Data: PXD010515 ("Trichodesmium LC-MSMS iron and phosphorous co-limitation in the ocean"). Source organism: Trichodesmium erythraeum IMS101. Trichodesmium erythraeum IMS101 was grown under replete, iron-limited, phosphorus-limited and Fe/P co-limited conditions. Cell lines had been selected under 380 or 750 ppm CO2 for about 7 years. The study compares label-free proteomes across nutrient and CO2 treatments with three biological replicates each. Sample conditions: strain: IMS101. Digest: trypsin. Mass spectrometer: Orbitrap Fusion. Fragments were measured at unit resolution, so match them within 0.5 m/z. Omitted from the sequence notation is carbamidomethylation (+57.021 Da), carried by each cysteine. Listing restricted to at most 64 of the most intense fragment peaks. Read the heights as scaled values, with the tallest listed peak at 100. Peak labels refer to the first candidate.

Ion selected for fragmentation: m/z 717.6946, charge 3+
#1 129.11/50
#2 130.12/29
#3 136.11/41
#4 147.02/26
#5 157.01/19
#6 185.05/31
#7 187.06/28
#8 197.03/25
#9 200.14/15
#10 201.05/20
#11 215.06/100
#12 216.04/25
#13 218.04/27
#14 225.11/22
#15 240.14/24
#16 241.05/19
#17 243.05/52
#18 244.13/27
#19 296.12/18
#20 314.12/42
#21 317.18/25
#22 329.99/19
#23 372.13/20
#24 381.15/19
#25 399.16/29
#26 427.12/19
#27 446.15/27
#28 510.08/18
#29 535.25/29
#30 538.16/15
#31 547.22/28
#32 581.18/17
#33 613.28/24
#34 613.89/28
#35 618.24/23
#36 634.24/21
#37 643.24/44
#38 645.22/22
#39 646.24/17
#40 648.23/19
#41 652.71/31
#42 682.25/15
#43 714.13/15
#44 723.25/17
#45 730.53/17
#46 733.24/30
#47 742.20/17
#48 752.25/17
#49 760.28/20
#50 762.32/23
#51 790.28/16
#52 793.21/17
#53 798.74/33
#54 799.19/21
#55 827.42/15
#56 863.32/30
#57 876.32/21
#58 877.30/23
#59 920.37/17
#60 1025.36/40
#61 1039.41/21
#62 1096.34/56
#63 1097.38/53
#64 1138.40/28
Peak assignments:
ion	m/z
y1-H2O	129.11
imm. Y	136.11
y1	147.02
y2-NH3	201.05
a2	215.06
y2	218.04
b2-H2O	225.11
b2	243.05
b3-H2O	296.12
b3	314.12
y3	317.18
y7++	381.15
a4	399.16
b4	427.12
y4	446.15
b5-H2O	538.16
y5	547.22
y11++ or y16+++	613.28
y14++	798.74
y15++	863.32
y8	876.32
y9	1039.41
y10	1096.34
Match: ELALELEEKGYDDVTEVAK
Reliability: confident, 99%
Close rivals: none
Formula: C94H151N21O36; Calculated monoisotopic mass: 2150.0631 Da; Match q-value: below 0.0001; Source protein: FeS assembly ATPase SufC (Tery_4356, Q10WM6); Location: 250-268; Organism: Trichodesmium erythraeum; Measured neutral mass: 2150.062 Da; Residues whose order the peaks leave open: E1-L2, L6-K9, D13-V14